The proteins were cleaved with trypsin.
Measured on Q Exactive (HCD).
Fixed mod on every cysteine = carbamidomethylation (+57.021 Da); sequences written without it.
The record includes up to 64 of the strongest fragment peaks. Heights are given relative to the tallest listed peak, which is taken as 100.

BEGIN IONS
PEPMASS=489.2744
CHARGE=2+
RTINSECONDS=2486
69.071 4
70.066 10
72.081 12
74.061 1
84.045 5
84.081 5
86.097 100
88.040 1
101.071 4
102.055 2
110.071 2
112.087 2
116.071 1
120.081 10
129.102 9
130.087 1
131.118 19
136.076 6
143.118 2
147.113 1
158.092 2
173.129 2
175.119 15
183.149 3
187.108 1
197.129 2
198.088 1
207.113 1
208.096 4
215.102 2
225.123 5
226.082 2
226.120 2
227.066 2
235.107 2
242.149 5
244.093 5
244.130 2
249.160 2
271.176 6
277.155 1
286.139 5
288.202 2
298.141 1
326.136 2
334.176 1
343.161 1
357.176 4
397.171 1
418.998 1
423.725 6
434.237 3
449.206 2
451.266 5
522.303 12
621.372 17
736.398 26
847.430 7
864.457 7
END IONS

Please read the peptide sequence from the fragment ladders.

The neutral mass is 976.534 Da for the 2+ precursor at m/z 489.2744.

From a start of water plus a proton (19.018), the y ions read from the C-terminal end:
y1 175.119: +156.101 = R
y2 288.202: +113.083 = L/I
y3 451.266: +163.064 = Y
y4 522.303: +71.037 = A
y5 621.372: +99.069 = V
y6 736.398: +115.026 = D
y7 864.457: +128.059 = Q
Going from the last y ion to the whole peptide (MH+): 113.08 = L/I

Starting from a proton (1.007), the b series reads from the N-terminus:
b2 242.149: +241.142 = a gap that could be L/I + Q
b3 357.176: +115.027 = D

The spectrum is assigned to IQDVAYLR, calculated mass 976.534 Da. Caveat: nothing in these steps tells L from I.

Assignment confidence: 99%
Annotated peaks: 86.097 [imm. L/I], 736.398 [y6], 621.372 [y5], 175.119 [y1], 72.081 [imm. V], 522.303 [y4], 864.457 [y7], 847.430 [y7-NH3], 423.725 [y7-H2O^2], 271.176 [y2-NH3], 136.076 [imm. Y], 244.093 [internal QD], 451.266 [y3], 225.123 [b2-NH3], 286.139 [internal DVA], 242.149 [b2], 84.045 [imm. Q-NH3], 101.071 [imm. Q], 357.176 [b3], 434.237 [y3-NH3], 288.202 [y2], 235.107 [internal AY], 215.102 [internal DV], 449.206 [internal DVAY], 158.092 [y1-NH3], 249.160 [internal YL-CO], 112.087 [imm. R-NH3], 88.040 [imm. D], 277.155 [internal YL], 207.113 [internal AY-CO], 187.108 [internal DV-CO], 343.161 [internal QDV], 334.176 [internal VAY]